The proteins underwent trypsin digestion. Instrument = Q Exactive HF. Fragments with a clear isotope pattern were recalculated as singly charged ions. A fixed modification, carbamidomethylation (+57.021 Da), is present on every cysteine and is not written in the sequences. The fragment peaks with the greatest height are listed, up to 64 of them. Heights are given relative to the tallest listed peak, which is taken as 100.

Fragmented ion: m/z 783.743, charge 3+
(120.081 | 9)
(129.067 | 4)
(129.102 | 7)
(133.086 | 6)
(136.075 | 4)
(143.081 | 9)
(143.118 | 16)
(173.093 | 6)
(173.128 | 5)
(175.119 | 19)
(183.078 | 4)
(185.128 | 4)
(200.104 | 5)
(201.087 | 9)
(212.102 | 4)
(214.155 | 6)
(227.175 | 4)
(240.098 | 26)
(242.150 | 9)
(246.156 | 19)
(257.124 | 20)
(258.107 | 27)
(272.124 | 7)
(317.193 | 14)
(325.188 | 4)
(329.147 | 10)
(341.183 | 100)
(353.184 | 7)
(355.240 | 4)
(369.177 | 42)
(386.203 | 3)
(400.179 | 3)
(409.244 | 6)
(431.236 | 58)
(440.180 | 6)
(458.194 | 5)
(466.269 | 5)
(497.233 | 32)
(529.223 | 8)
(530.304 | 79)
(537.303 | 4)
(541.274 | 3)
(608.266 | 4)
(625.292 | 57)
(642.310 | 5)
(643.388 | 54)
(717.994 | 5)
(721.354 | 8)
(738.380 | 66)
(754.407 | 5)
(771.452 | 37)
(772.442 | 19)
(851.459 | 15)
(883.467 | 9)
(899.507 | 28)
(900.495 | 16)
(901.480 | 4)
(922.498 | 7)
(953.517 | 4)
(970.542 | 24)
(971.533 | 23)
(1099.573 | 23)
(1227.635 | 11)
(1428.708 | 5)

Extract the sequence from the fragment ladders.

The neutral mass of the precursor (m/z 783.743, 3+) is 2348.207 Da.

We read the y series from the C-terminus, starting from water plus a proton (19.018):
y1 175.119: +156.101 = R
y2 246.156: +71.037 = A
y3 317.193: +71.037 = A
y4 431.236: +114.043 = N
y5 530.304: +99.068 = V
y6 643.388: +113.084 = L/I
y7 771.452: +128.064 = Q
y8 899.507: +128.055 = Q
y9 970.542: +71.035 = A
y10 1099.573: +129.031 = E
y11 1227.635: +128.062 = Q
From the final y ion to the full peptide (MH+): 1121.58 = a gap, left open

Beginning at a proton (1.007), read the b ions from the N-terminus:
b ion 369.177: +368.170 = a gap, left open
b ion 497.233: +128.056 = Q
b ion 625.292: +128.059 = Q
b ion 738.380: +113.088 = L/I
b ion 851.459: +113.079 = L/I
b ion 922.498: +71.039 = A

Across the two ladders, b 922.498 to the complement of y 1227.635: 200.09 = a gap that may be A + E (this step gives no order)

Together the steps give (368.170 Da)QQLLA(200.09 Da)QEAQQLVNAAR, with each open stretch written as its mass. Each L may be isoleucine.

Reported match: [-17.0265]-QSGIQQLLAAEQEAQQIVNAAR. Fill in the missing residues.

368.170: [-17.0265]-QSGI, 368.170 by calculation
200.09: AE, 200.080 by calculation
Calculated mass 2348.208 Da; observed 2348.207 Da.

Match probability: 0.99
Fragment assignments: a4 = 341.183; y5 = 530.304; b7 = 738.380; y4 = 431.236; b6 = 625.292; y6 = 643.388; b4 = 369.177; y7 = 771.452; b5 = 497.233; y8 = 899.507; internal EQ = 258.107; internal EQ-H2O = 240.098; y9 = 970.542; y10 = 1099.573; internal QQ = 257.124; y1 = 175.119; y2 = 246.156; b8 = 851.459; y3 = 317.193; y11 = 1227.635; internal AEQ = 329.147; internal AE = 201.087; internal AA = 143.081; internal IQ = 242.150; b7-NH3 = 721.354; b9 = 922.498; internal AAE = 272.124; internal IQ-CO = 214.155; internal AE-CO = 173.093; internal AQ = 200.104; internal LA = 185.128; b6-NH3 = 608.266; internal LL = 227.175; y9-NH3 = 953.517; internal AE-H2O = 183.078; internal AAEQ = 400.179; internal SGIQ = 386.203